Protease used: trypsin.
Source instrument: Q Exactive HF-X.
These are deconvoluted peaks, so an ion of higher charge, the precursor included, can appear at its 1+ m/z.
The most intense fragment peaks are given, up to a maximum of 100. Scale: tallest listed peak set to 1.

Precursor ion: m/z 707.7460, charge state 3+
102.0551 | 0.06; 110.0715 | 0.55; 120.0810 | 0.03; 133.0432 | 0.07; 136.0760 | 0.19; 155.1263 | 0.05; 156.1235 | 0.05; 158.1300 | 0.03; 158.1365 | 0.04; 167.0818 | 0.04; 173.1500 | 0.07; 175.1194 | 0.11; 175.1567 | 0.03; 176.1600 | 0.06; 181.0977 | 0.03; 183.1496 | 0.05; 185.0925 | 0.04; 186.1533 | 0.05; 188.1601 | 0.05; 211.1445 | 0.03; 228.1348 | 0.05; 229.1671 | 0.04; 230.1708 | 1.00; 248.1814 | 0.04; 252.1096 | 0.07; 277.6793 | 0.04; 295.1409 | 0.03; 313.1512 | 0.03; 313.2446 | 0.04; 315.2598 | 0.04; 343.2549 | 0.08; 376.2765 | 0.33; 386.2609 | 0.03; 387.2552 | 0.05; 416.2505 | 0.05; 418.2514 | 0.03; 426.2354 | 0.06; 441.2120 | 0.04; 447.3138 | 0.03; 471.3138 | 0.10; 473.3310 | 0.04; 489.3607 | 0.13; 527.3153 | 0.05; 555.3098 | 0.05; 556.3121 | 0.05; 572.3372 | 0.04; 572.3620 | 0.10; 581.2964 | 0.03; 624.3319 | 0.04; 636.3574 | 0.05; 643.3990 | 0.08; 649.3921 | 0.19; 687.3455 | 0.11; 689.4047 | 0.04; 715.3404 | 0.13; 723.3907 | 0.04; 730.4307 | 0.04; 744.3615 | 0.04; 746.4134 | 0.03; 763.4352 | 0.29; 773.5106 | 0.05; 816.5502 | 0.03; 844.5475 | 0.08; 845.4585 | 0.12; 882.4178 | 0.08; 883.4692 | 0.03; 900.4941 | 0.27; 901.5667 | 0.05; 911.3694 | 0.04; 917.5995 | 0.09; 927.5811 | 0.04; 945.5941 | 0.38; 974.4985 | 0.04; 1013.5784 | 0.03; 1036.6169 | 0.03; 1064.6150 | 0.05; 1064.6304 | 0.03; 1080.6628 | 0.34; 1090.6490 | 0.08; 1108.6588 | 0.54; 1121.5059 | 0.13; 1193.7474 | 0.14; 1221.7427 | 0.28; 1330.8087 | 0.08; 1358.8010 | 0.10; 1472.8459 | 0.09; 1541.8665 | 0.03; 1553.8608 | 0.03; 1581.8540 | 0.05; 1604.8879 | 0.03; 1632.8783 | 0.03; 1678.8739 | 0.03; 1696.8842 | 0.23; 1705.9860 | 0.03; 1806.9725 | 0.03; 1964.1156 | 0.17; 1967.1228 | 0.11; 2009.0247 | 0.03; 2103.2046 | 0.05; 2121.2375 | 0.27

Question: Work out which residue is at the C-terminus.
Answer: Lysine, symbol K.

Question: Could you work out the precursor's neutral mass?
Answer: The m/z less the proton mass (1.00728), all multiplied by 3, is 2120.216 Da.

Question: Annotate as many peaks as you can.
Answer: 376.2765 y1, 489.3607 y2, 649.3921 y3, 763.4352 y4, 900.4941 y5, 1013.5784 y6, 1705.9860 y10, 416.2505 b1, 773.5106 b2, 387.2552 b2^2, 844.5475 b3, 945.5941 b4, 1108.6588 b5, 1221.7427 b6, 1358.8010 b7, 1472.8459 b8, 1632.8783 b9, 746.4134 y4-NH3, 883.4692 y5-NH3, 927.5811 b4-H2O, 1090.6490 b5-H2O, 816.5502 a3, 917.5995 a4, 1080.6628 a5, 1193.7474 a6, 1330.8087 a7, 1604.8879 a9, 2121.2375 precursor, 110.0715 immonium H, 133.0432 immonium C(cam), 136.0760 immonium Y, 230.1708 intact tag

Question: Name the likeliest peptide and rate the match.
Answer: [+229.1629]-WK[+229.1629]ATYIHNC[+57.0215]LK[+229.1629]
Confidence: 0.99

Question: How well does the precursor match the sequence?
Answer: The computed m/z is 707.7464; the error is therefore -0.5 ppm.